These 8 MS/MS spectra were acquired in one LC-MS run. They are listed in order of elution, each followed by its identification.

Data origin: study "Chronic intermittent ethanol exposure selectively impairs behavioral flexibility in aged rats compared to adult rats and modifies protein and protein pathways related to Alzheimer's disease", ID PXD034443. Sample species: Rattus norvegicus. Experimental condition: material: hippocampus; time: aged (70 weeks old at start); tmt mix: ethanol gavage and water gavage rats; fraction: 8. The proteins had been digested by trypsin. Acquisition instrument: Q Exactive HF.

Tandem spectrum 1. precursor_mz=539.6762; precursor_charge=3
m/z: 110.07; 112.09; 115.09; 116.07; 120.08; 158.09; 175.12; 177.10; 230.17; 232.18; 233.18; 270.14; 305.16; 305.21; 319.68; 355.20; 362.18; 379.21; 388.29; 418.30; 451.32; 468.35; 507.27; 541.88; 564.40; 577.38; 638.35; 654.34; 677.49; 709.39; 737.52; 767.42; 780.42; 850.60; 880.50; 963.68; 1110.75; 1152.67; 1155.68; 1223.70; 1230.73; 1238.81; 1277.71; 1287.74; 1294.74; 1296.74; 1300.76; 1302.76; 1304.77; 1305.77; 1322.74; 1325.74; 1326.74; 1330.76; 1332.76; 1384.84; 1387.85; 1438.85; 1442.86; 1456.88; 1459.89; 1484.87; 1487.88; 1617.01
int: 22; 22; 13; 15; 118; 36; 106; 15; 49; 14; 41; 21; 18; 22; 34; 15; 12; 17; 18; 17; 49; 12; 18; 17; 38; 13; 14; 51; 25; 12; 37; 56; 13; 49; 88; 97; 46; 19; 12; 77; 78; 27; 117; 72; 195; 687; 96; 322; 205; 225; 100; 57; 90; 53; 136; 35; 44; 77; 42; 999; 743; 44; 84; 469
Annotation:
- 175.12: y(1)+ +R
- 379.21: y(3)+ +GF
- 507.27: y(4)+ +Q
- 654.34: y(5)+ +F
- 767.42: y(6)+ +L
- 880.50: y(7)+ +L
- 737.52: b(1)+ +(tmtpro)-K(tmtpro)
- 850.60: b(2)+ +L
- 963.68: b(3)+ +L
- 1110.75: b(4)+ +F
- 1238.81: b(5)+ +Q
- 158.09: y(1)-NH3+
- 305.16: y(2)-NH3+
- 362.18: y(3)-NH3+
- 1617.01: parent+
- 112.09: immonium R-NH3
- 120.08: immonium F
- 305.21: whole tag
Shortlist:
1) (tmtpro)-K(tmtpro)LLFQGFR	0.90
Modifications: a TMTpro tag on the N-terminus and a TMTpro tag on K1
Explained intensity: 20%
Bonds covered: 6 of 7
Residues whose order the peaks leave open: G6-F7

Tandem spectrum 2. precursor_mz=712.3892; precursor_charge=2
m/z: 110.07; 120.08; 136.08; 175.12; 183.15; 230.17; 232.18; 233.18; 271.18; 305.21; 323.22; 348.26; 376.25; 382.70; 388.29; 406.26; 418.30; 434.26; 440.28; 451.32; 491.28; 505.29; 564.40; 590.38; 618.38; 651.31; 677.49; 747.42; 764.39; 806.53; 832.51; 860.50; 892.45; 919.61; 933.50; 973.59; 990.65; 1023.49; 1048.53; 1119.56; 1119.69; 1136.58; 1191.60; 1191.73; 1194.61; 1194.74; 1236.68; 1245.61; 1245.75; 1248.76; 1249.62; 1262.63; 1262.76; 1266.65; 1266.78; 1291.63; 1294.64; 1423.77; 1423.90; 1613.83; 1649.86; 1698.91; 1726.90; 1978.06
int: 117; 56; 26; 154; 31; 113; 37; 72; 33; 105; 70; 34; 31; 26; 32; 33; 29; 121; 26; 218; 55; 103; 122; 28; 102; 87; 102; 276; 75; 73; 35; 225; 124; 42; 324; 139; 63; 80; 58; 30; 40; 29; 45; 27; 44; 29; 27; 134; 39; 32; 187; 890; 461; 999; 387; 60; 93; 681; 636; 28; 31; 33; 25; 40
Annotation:
- 175.12: y(1)+ +R
- 933.50: y(7)+
- 1048.53: y(8)+ +D
- 376.25: b(1)+ +(tmtpro)-A
- 491.28: b(2)+ +D
- 651.31: b(3)+ +C(cam)
- 764.39: b(4)+ +L
- 892.45: b(5)+ +Q
- 1023.49: b(6)+ +M
- 1136.58: b(7)+ +I
- 271.18: y(2)-NH3+
- 348.26: a(1)+
- 1423.77: parent+
- 305.21: whole tag
Shortlist:
1) (tmtpro)-ADC(cam)LQMILR	0.90
Modifications: a TMTpro tag on the N-terminus and carbamidomethylation on C3
Explained intensity: 22%
Bonds covered: 8 of 8
Residues whose order the peaks leave open: none

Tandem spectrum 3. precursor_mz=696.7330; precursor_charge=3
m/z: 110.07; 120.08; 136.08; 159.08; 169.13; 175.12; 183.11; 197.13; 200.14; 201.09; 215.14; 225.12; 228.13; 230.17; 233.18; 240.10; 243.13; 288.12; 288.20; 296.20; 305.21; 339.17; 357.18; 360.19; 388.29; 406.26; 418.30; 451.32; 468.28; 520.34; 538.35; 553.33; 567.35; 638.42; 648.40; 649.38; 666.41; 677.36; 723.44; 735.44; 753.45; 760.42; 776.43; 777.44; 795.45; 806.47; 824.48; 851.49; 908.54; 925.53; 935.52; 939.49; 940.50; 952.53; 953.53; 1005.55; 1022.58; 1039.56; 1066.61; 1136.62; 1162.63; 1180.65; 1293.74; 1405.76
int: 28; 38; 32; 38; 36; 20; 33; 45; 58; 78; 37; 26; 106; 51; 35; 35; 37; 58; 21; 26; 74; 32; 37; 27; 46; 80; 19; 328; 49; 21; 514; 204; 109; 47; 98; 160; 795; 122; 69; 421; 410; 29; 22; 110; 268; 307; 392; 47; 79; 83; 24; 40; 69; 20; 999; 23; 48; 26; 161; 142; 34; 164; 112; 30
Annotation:
- 451.32: y(1)+ +K(tmtpro)
- 538.35: y(2)+ +S
- 795.45: y(4)+ +EQ
- 908.54: y(5)+ +L
- 1022.58: y(6)+ +N
- 406.26: b(1)+ +(tmtpro)-T
- 553.33: b(2)+ +F
- 666.41: b(3)+ +L
- 753.45: b(4)+ +S
- 824.48: b(5)+ +A
- 953.53: b(6)+ +E
- 1066.61: b(7)+ +L
- 1180.65: b(8)+ +N
- 1293.74: b(9)+ +L
- 520.34: y(2)-H2O+
- 649.38: y(3)-NH3+
- 777.44: y(4)-H2O+
- 1005.55: y(6)-NH3+
- 648.40: b(3)-H2O+
- 735.44: b(4)-H2O+
- 806.47: b(5)-H2O+
- 935.52: b(6)-H2O+
- 1405.76: b(10)-NH3+
- 638.42: a(3)+
- 925.53: a(6)+
- 159.08: int(SA)
- 200.14: int(LN-CO)
- 201.09: int(AE)
- 215.14: int(EL-CO)
- 225.12: int(EL-H2O)
- 228.13: int(LN)
- 243.13: int(EL)
- 288.12: int(SAE)
- 339.17: int(ELN-H2O)
- 357.18: int(ELN)
- 120.08: immonium F
- 305.21: whole tag
Shortlist:
1) (tmtpro)-TFLSAELNLEQSK(tmtpro)	0.99
Modifications: a TMTpro tag on the N-terminus and a TMTpro tag on K13
Explained intensity: 84%
Bonds covered: 11 of 12
Residues whose order the peaks leave open: E10-Q11
Likely co-fragmented peptide: (tmtpro)-YVVGQTPVYVPYEIR/3 at m/z 696.39, with y(1)+ 175.12, y(2)+ 288.20, b(2)+ 567.35, y(5)+ 677.36, b(4)+ 723.44, y(6)+ 776.43, b(5)+ 851.49, y(7)+ 939.49

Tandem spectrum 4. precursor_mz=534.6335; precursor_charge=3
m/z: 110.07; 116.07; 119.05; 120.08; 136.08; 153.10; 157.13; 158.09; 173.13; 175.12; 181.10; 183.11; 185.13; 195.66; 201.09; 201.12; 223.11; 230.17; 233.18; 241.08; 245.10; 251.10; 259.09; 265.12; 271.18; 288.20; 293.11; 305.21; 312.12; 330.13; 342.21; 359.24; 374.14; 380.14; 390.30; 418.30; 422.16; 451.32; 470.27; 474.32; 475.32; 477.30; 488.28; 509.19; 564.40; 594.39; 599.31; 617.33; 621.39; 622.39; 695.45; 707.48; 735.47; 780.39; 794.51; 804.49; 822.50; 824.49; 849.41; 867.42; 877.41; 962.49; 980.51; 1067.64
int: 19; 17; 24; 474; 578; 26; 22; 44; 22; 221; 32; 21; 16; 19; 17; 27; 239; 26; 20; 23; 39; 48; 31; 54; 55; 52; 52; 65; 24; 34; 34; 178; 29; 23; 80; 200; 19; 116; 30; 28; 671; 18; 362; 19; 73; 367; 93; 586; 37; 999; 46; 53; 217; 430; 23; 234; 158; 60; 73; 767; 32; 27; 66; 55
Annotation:
- 175.12: y(1)+ +R
- 288.20: y(2)+ +L
- 359.24: y(3)+ +A
- 488.28: y(4)+ +E
- 617.33: y(5)+ +E
- 780.39: y(6)+ +Y
- 867.42: y(7)+ +S
- 980.51: y(8)+ +L
- 418.30: b(1)+ +(tmtpro)-I
- 475.32: b(2)+ +G
- 622.39: b(3)+ +F
- 735.47: b(4)+ +L
- 822.50: b(5)+ +S
- 158.09: y(1)-NH3+
- 271.18: y(2)-NH3+
- 342.21: y(3)-NH3+
- 470.27: y(4)-H2O+
- 599.31: y(5)-H2O+
- 849.41: y(7)-H2O+
- 962.49: y(8)-H2O+
- 804.49: b(5)-H2O+
- 390.30: a(1)+
- 594.39: a(3)+
- 707.48: a(4)+
- 794.51: a(5)+
- 157.13: int(AL-CO)
- 173.13: int(LS-CO)
- 183.11: int(LS-H2O)
- 185.13: int(AL)
- 201.09: int(EA)
- 201.12: int(LS)
- 223.11: int(SY-CO)
- 241.08: int(EE-H2O)
- 251.10: int(SY)
- 259.09: int(EE)
- 265.12: int(YE-CO)
- 293.11: int(YE)
- 312.12: int(EEA-H2O)
- 330.13: int(EEA)
- 380.14: int(SYE)
- 422.16: int(YEE)
- 509.19: int(SYEE)
- 120.08: immonium F
- 136.08: immonium Y
- 305.21: whole tag
Shortlist:
1) (tmtpro)-IGFLSYEEALR	0.99
Modifications: a TMTpro tag on the N-terminus
Explained intensity: 92%
Bonds covered: 10 of 10
Residues whose order the peaks leave open: none

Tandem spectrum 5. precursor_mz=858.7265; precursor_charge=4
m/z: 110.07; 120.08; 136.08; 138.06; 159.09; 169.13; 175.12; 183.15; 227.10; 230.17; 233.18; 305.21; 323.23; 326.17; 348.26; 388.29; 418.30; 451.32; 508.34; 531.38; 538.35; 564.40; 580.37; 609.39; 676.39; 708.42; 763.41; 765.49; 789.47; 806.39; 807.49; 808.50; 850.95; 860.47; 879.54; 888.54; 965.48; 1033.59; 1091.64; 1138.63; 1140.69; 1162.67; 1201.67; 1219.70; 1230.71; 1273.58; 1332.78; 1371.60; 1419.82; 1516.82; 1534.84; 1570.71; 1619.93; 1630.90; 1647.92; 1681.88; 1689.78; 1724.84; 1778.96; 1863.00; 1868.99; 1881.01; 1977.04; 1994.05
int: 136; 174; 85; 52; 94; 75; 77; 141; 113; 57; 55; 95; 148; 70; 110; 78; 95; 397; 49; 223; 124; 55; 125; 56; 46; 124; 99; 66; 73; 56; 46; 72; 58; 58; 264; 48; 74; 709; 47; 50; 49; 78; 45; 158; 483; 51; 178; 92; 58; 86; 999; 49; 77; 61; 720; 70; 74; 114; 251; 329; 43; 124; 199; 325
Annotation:
- 451.32: y(1)+ +K(tmtpro)
- 580.37: y(2)+ +E
- 708.42: y(3)+ +Q
- 807.49: y(4)+ +V
- 1033.59: y(6)+ +PE
- 418.30: b(1)+ +(tmtpro)-L
- 531.38: b(2)+ +I
- 765.49: b(4)+ +PH
- 879.54: b(5)+ +N
- 1201.67: b(9)-NH3+
- 1516.82: b(12)-NH3+
- 326.17: int(VPE)
- 110.07: immonium H
- 305.21: whole tag
Shortlist:
1) (tmtpro)-LIPHNPNAGLSDLMTNPIPVPEVQEK(tmtpro)	0.90
Modifications: a TMTpro tag on the N-terminus and a TMTpro tag on K26
Explained intensity: 27%
Bonds covered: 9 of 25
Residues whose order the peaks leave open: P3-H4, P6-V20, P21-E22

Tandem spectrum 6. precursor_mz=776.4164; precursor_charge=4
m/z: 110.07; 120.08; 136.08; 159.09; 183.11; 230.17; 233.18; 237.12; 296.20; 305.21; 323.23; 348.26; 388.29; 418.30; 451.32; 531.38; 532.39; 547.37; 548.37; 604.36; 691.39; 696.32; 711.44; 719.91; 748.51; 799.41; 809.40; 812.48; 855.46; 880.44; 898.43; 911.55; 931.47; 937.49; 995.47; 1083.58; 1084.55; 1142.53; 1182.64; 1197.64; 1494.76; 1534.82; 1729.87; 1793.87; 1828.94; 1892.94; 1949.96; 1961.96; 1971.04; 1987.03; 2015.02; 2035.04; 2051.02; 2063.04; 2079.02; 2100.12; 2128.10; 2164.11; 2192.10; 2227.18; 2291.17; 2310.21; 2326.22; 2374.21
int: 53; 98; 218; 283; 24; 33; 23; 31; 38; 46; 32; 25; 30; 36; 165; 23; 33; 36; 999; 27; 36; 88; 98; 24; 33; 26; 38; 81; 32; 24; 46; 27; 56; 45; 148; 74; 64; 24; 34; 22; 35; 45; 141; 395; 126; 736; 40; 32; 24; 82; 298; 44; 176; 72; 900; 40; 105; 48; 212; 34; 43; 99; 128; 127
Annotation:
- 451.32: y(1)+ +K(tmtpro)
- 548.37: y(2)+ +P
- 711.44: y(3)+ +Y
- 812.48: y(4)+ +T
- 911.55: y(5)+ +V
- 696.32: b(3)+ +(tmtpro)-M(ox)ED
- 809.40: b(4)+ +I
- 880.44: b(5)+ +A
- 995.47: b(6)+ +D
- 1142.53: b(7)+ +F
- 1494.76: b(10)+ +PVR
- 1793.87: b(13)+ +PSD
- 1892.94: b(14)+ +V
- 2079.02: b(15)+ +W
- 2192.10: b(16)+ +I
- 2291.17: b(17)+ +V
- 931.47: b(6)-CH4SO+
- 1729.87: b(13)-CH4SO+
- 1828.94: b(14)-CH4SO+
- 2015.02: b(15)-CH4SO+
- 2128.10: b(16)-CH4SO+
- 2227.18: b(17)-CH4SO+
- 2374.21: b(18)-H2O+
- 2051.02: a(15)+
- 2164.11: a(16)+
- 120.08: immonium F
- 136.08: immonium Y
- 159.09: immonium W
- 305.21: whole tag
Shortlist:
1) (tmtpro)-M(ox)EDIADFPVRPSDVWIVTYPK(tmtpro)	0.99
Modifications: a TMTpro tag on the N-terminus, oxidation on M1 and a TMTpro tag on K21
Explained intensity: 80%
Bonds covered: 14 of 20
Residues whose order the peaks leave open: M1-D3, P8-R10, P11-D13

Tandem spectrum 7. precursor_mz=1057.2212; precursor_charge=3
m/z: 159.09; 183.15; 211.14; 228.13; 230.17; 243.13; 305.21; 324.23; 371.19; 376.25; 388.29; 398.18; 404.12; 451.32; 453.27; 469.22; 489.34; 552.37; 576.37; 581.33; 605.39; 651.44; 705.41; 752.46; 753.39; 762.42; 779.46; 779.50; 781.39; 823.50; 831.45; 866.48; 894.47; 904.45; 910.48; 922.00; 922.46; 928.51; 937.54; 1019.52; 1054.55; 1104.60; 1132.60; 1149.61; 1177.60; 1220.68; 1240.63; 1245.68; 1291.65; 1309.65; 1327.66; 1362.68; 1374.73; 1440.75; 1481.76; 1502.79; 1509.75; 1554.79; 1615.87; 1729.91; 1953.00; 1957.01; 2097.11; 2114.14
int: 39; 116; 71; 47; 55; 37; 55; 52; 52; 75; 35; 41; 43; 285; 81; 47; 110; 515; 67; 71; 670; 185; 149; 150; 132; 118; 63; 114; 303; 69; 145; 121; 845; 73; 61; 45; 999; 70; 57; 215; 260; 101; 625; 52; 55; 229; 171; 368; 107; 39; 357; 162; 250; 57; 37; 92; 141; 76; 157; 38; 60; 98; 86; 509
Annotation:
- 451.32: y(1)+ +K(tmtpro)
- 552.37: y(2)+ +T
- 651.44: y(3)+ +V
- 779.50: y(4)+ +Q
- 1054.55: y(6)+ +C(cam)D
- 1240.63: y(7)+ +W
- 1327.66: y(8)+ +S
- 1440.75: y(9)+ +I
- 1554.79: y(10)+ +N
- 376.25: b(1)+ +(tmtpro)-A
- 489.34: b(2)+ +L
- 576.37: b(3)+ +S
- 705.41: b(4)+ +E
- 762.42: b(5)+ +G
- 922.46: b(6)+ +C(cam)
- 1019.52: b(7)+ +P
- 1132.60: b(8)+ +L
- 1245.68: b(9)+ +L
- 1374.73: b(10)+ +E
- 1502.79: b(11)+ +Q
- 1615.87: b(12)+ +L
- 1729.91: b(13)+ +N
- 1309.65: y(8)-H2O+
- 904.45: b(6)-H2O+
- 894.47: a(6)+
- 1104.60: a(8)+
- 183.15: int(PL-CO)
- 211.14: int(PL)
- 228.13: int(LN)
- 243.13: int(LE)
- 324.23: int(PLL)
- 371.19: int(LEQ)
- 404.12: int(C(cam)DQ)
- 453.27: int(PLLE)
- 581.33: int(PLLEQ)
- 159.09: immonium W
- 305.21: whole tag
Shortlist:
1) (tmtpro)-ALSEGC(cam)PLLEQLNISWC(cam)DQVTK(tmtpro)	0.99
Modifications: a TMTpro tag on the N-terminus, carbamidomethylation on C6, carbamidomethylation on C17 and a TMTpro tag on K22
Explained intensity: 66%
Bonds covered: 20 of 21
Residues whose order the peaks leave open: C17-D18

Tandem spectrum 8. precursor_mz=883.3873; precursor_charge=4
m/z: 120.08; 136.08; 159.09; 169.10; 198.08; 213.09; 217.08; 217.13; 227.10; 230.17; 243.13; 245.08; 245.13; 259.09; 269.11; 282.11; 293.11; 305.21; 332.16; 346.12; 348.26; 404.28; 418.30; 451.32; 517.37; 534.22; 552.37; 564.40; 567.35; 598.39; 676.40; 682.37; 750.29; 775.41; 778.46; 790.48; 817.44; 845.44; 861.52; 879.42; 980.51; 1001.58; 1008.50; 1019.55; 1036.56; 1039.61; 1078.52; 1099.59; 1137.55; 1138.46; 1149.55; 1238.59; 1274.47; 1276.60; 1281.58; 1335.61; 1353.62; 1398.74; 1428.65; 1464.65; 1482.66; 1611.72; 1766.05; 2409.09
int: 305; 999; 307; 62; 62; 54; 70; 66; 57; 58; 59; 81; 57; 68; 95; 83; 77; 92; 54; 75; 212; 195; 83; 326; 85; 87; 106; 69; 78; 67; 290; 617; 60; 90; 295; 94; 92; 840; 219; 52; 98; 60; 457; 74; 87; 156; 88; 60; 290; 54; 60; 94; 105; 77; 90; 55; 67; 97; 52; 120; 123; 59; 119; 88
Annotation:
- 1138.46: y(11)+
- 404.28: b(1)+ +(tmtpro)-V
- 567.35: b(2)+ +Y
- 682.37: b(3)+ +D
- 845.44: b(4)+ +Y
- 1008.50: b(5)+ +Y
- 1137.55: b(6)+ +E
- 1238.59: b(7)+ +T
- 1353.62: b(8)+ +D
- 1482.66: b(9)+ +E
- 1335.61: b(8)-H2O+
- 1464.65: b(9)-H2O+
- 1611.72: b(10)-H2O+
- 817.44: a(4)+
- 980.51: a(5)+
- 169.10: int(AP)
- 217.08: int(TD)
- 217.13: int(PF-CO)
- 243.13: int(IE)
- 245.08: int(DE)
- 245.13: int(PF)
- 259.09: int(EE)
- 293.11: int(YE)
- 332.16: int(PFS)
- 346.12: int(ETD)
- 534.22: int(PFSSD)
- 120.08: immonium F
- 136.08: immonium Y
- 305.21: whole tag
Shortlist:
1) (tmtpro)-VYDYYETDEFAIEEYSAPFSSDSEQGNA	0.90
Modifications: a TMTpro tag on the N-terminus
Explained intensity: 58%
Bonds covered: 10 of 27
Residues whose order the peaks leave open: F10-A17, P18-A28